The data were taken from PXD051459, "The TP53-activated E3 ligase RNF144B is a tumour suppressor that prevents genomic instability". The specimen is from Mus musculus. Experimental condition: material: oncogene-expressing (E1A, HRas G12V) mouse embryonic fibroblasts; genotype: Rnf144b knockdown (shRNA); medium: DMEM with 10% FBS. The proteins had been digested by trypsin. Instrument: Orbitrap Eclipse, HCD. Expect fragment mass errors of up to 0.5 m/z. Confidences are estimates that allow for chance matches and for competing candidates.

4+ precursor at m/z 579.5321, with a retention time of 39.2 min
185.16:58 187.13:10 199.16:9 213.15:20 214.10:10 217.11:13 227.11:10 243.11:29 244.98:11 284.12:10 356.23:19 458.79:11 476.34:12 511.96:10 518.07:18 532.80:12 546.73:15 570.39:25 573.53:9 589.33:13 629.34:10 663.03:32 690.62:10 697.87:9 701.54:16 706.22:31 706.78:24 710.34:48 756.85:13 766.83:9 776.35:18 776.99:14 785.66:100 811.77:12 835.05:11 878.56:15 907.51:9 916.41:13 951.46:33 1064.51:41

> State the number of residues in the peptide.
It has 21 residues.

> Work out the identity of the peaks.
a2 = 217.11, b2-H2O = 227.11, b2 = 244.98, y2 = 284.12, y9 2+ = 570.39, b6-H2O or y17 3+ = 629.34, y11 2+ = 663.03, y12 2+ = 706.22, y13 2+ = 756.85, y14 2+ = 785.66, y15 2+ = 835.05, y16 2+ = 878.56

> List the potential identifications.
EDVSESVGTSGQRPVFC(cam)PVHK
Posterior probability: 99%
Close rivals: -

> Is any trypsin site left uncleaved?
None.

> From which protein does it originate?
E3 ubiquitin-protein ligase TRIM33 (Trim33, Q99PP7), residues 276 to 296.

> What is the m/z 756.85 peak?
That's y13 2+ at m/z 756.85, in other words the last 13 residues (TSGQRPVFCPVHK), charge 2+.

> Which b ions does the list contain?
b2.